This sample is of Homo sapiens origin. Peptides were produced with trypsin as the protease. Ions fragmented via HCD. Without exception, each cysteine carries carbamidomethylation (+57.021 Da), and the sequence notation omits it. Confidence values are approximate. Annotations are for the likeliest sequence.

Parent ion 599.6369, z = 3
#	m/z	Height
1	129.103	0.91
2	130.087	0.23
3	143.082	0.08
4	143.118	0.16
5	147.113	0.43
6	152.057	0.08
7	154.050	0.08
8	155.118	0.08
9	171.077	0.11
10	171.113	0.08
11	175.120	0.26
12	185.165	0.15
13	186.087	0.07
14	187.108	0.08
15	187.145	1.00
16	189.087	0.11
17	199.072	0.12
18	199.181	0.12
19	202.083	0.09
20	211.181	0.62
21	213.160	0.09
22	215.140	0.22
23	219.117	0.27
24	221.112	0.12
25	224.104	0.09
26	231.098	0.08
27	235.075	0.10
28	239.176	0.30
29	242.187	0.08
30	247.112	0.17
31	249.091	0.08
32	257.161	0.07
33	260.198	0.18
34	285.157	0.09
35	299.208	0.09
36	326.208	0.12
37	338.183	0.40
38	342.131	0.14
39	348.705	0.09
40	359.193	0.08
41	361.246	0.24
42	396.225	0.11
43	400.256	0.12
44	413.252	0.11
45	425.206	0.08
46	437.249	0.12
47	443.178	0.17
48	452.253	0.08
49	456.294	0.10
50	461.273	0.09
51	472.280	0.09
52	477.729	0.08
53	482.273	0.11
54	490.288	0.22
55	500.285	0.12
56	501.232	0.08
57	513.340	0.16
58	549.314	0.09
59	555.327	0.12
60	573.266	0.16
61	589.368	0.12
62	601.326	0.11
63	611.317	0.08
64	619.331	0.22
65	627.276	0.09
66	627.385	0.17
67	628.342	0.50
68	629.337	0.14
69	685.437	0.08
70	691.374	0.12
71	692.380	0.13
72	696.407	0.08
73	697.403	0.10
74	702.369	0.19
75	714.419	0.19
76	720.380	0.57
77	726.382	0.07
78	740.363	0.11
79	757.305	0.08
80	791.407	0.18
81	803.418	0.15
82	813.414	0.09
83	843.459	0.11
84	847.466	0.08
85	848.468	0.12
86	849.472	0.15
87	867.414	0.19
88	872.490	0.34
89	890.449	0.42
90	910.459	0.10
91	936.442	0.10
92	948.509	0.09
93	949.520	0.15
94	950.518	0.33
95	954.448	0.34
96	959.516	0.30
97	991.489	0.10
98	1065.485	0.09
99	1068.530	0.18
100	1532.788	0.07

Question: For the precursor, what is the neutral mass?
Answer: The neutral mass is 1795.889 Da, from (m/z − 1.00728) × 3.

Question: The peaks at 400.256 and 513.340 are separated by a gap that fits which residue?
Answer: Gap of 113.084 observed, consistent with residue mass 113.084 for leucine or isoleucine (L/I).

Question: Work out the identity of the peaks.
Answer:
129.103 y1-H2O
130.087 y1-NH3
147.113 y1
187.145 a2
215.140 b2
242.187 y2-H2O
260.198 y2
285.157 GLN internal
299.208 LKG internal
326.208 b3-NH3
348.705 b7-H2O++
361.246 y3
400.256 b4
413.252 KGLN internal
425.206 y7-H2O++
472.280 y4-H2O
477.729 y8++
490.288 y4
513.340 b5
601.326 y5-H2O
619.331 y5
627.385 b6
696.407 b7-H2O
702.369 y6-H2O
714.419 b7
720.380 y6
803.418 y7-CH4SO
843.459 b8
867.414 y7
890.449 y8-CH4SO
936.442 y8-H2O
954.448 y8
1065.485 y9-H2O

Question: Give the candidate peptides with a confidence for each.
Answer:
* TLKGLNSESM[+15.9949]TEETLK: 0.99